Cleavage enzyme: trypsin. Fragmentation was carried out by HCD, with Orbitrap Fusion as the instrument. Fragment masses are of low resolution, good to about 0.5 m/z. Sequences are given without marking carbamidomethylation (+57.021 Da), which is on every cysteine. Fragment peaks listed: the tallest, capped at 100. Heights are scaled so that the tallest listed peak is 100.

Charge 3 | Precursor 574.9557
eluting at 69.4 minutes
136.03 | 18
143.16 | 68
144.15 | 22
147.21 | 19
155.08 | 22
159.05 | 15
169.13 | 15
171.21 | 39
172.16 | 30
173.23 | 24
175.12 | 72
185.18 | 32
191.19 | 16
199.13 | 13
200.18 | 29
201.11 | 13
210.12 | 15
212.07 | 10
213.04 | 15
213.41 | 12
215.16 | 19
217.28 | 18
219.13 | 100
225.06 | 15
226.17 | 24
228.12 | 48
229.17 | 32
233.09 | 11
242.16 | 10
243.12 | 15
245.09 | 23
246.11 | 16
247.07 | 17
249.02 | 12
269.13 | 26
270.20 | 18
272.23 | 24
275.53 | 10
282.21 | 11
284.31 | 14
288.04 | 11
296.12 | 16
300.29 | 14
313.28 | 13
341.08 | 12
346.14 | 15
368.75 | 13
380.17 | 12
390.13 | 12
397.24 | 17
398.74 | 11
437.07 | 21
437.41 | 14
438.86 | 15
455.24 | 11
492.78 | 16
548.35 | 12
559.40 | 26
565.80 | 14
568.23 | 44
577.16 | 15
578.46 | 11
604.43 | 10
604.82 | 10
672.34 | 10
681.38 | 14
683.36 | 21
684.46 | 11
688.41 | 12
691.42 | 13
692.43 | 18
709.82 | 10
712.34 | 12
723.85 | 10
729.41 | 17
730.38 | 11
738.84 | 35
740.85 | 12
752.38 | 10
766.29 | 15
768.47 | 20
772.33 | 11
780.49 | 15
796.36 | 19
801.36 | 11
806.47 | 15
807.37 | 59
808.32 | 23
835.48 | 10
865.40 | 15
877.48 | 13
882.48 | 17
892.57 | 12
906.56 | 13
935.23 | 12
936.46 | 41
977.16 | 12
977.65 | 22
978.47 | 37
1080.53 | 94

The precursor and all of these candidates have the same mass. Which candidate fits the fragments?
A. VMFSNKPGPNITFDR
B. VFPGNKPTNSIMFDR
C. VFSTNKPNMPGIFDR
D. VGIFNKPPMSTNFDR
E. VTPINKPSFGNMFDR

Option B, VFPGNKPTNSIMFDR. In terms of matched b and y ions, the counts are 3 for A, 15 for B, 7 for C, 5 for D and 9 for E.

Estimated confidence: secure, 99%
Peak annotations:
y1 175.12
a2 219.13
b2 247.07
y3 437.07
y4 568.23
b11^2+ 578.46
y10^2+ 604.82
y5 681.38
y13^2+ 738.84
y6 768.47
y7 882.48
y9 1080.53